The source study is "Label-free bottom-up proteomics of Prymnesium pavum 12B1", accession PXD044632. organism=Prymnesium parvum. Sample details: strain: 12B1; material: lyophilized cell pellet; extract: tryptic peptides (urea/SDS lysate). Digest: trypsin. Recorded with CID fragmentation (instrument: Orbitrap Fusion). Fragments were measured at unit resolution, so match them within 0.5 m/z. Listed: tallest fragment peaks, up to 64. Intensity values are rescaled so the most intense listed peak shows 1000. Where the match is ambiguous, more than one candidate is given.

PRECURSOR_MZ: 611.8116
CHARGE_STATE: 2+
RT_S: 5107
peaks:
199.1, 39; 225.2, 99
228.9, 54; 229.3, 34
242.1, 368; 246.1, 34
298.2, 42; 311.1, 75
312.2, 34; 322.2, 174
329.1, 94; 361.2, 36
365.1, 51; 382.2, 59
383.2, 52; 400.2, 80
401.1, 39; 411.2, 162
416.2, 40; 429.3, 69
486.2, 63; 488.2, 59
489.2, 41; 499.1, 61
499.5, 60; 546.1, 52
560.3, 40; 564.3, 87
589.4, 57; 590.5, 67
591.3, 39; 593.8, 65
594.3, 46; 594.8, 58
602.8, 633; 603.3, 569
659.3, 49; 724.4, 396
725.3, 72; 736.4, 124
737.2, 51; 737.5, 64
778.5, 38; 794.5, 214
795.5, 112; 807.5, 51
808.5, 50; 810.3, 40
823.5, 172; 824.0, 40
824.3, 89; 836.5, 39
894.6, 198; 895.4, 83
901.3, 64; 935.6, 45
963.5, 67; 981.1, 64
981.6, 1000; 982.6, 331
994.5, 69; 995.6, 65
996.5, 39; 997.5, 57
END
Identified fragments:
225.2  b2-NH3
242.1  b2
322.2  y2
329.1  b3
382.2  b4-H2O
400.2  b4
499.5  b5
564.3  y4
602.8  precursor-H2O++
659.3  b6
724.4  y5
725.3  y5 M+1
823.5  y6
894.6  y7
895.4  y7 M+1
963.5  y8-H2O
981.6  y8
982.6  y8 M+1
Top hit: LQSAVC(+57.02)ELFR
ID confidence: 99%
Modified residues: carbamidomethylation on C6
Calculated monoisotopic mass: 1221.6176 Da
Mass error: -7.3 ppm
Matched intensity: 55%
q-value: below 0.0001
Measured neutral mass: 1221.609 Da
Stretches of unproven order: L1-Q2, E7-L8, F9-R10